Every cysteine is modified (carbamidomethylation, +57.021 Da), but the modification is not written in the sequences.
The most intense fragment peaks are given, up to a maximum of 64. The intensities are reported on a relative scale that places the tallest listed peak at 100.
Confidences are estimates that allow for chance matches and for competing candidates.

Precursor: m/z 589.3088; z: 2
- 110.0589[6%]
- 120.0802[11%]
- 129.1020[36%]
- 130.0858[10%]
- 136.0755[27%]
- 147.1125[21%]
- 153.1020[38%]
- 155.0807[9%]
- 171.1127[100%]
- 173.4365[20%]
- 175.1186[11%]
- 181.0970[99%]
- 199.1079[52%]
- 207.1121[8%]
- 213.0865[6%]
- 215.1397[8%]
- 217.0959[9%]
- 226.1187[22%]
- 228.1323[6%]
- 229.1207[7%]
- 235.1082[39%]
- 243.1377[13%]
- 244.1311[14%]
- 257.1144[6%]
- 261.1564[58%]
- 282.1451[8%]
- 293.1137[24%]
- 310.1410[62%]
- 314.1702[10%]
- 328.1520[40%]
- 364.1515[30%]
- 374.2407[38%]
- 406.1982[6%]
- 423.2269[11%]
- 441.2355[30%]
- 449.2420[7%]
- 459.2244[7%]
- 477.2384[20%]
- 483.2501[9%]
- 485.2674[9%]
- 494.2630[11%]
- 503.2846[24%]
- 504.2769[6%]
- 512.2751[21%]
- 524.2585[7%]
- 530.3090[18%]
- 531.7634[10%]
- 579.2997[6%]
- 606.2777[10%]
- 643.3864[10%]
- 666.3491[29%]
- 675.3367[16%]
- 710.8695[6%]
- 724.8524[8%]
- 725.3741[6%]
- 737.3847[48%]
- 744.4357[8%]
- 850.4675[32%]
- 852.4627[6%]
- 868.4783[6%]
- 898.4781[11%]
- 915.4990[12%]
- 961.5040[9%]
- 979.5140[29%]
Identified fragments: 147.11 -> y1; 261.16 -> y2; 374.24 -> y3; 503.28 -> y4; 666.35 -> y5; 737.38 -> y6; 850.47 -> y7; 979.51 -> y8; 199.11 -> b2; 328.15 -> b3; 441.24 -> b4; 512.28 -> b5; 675.34 -> b6; 129.10 -> y1-H2O; 130.09 -> y1-NH3; 244.13 -> y2-NH3; 485.27 -> y4-H2O; 961.50 -> y8-H2O; 181.10 -> b2-H2O; 310.14 -> b3-H2O; 423.23 -> b4-H2O; 494.26 -> b5-H2O; 171.11 -> a2; 207.11 -> int(AY-CO); 235.11 -> int(AY); 293.11 -> int(YE); 314.17 -> int(ELA); 364.15 -> int(AYE); 406.20 -> int(YEI); 477.24 -> int(ELAY); 136.08 -> Y immonium
Peptide candidates:
- (+26)-ATELAYEINK	0.85
Modifications: an acetaldehyde adduct on the N-terminus; Calculated monoisotopic mass: 1176.6027 Da; Precursor mass error: +0.3 ppm; Share of listed intensity explained: 75%; Backbone bonds with an ion: 8 of 9; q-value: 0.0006; From protein: Electron transfer flavoprotein FAD-binding domain protein (etfA, D5RDU7); Position in protein: 31-40; Taxon: Fusobacterium nucleatum

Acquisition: The specimen is from Fusobacterium nucleatum subsp. nucleatum ATCC 23726. Experimental condition: strain: ATCC 23726. Peptides were generated by digestion with trypsin. MS instrument: Orbitrap Fusion | fragmentation: HCD.